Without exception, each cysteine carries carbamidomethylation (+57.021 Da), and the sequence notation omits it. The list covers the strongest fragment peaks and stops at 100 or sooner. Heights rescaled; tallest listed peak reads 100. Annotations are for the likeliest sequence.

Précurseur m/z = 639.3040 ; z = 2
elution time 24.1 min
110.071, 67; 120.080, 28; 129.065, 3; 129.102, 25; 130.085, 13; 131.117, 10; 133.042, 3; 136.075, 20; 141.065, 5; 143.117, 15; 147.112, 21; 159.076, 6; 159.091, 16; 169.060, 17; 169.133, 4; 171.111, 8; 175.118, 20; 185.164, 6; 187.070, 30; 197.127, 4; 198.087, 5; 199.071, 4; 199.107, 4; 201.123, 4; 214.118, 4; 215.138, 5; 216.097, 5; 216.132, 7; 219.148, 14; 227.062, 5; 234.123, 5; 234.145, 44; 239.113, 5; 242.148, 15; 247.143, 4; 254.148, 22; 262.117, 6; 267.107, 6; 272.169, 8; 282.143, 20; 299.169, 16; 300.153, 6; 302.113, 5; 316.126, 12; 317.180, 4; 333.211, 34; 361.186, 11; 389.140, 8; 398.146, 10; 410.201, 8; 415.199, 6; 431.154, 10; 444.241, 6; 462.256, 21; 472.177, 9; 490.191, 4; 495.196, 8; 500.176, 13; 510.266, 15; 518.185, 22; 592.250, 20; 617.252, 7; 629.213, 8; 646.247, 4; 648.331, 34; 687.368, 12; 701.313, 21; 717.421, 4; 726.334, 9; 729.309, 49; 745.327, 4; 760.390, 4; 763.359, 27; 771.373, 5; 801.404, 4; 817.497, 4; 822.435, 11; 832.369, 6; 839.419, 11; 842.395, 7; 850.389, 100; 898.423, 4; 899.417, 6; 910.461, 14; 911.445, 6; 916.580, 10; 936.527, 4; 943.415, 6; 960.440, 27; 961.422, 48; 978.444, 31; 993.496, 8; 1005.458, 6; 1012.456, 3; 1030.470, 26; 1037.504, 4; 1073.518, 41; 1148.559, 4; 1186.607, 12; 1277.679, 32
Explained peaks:
* 147.112 = y1 +K
* 234.145 = y2 +S
* 333.211 = y3 +V
* 462.256 = y4 +E
* 648.331 = y5 +W
* 763.359 = y6 +D
* 850.389 = y7 +S
* 978.444 = y8 +Q
* 1148.559 = y10 +GL
* 187.070 = b2 +EG
* 300.153 = b3 +L
* 129.102 = y1-H2O
* 130.085 = y1-NH3
* 216.132 = y2-H2O
* 444.241 = y4-H2O
* 832.369 = y7-H2O
* 960.440 = y8-H2O
* 961.422 = y8-NH3
* 1073.518 = y9-H2O
* 169.060 = b2-H2O
* 282.143 = b3-H2O
* 410.201 = b4-H2O
* 159.076 = a2
* 143.117 = int. GL-CO
* 171.111 = int. GL
* 198.087 = int. QS-H2O
* 216.097 = int. QS
* 242.148 = int. LQ
* 299.169 = int. GLQ
* 302.113 = int. DW
* 316.126 = int. WE
* 389.140 = int. SDW
* 415.199 = int. WEV
* 431.154 = int. DWE
* 518.185 = int. SDWE
* 159.091 = imm W
Assignment: EGLQSDWEVSK
Match confidence: high
Other possibilities: none
Modifications: none
Formula: C55H84N14O21
Monoisotopic mass: 1276.5935 Da
Backbone bonds with an ion: 10 of 10
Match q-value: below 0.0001
Protein match: Cadherin-17 (Cdh17, Q9R100)
Location: 709-719
Species: Mus musculus
Observed mass: 1276.593 Da

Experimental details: Material from Mus musculus was analysed. The study tests whether intratumoral injection of the trivalent live attenuated measles, mumps and rubella vaccine controls tumors in syngeneic mouse models of hepatocellular and colorectal cancer. Subcutaneous Hepa 1-6 tumors treated with PBS or MMR were harvested at day 28, formalin-fixed and paraffin-embedded, and profiled by transcriptomics and label-free proteomics. Sample details: strain: Hepa 1-6 syngeneic tumor; material: tumor tissue, formalin-fixed paraffin-embedded. Digestion enzyme: trypsin. Instrument used: Orbitrap Exploris 480.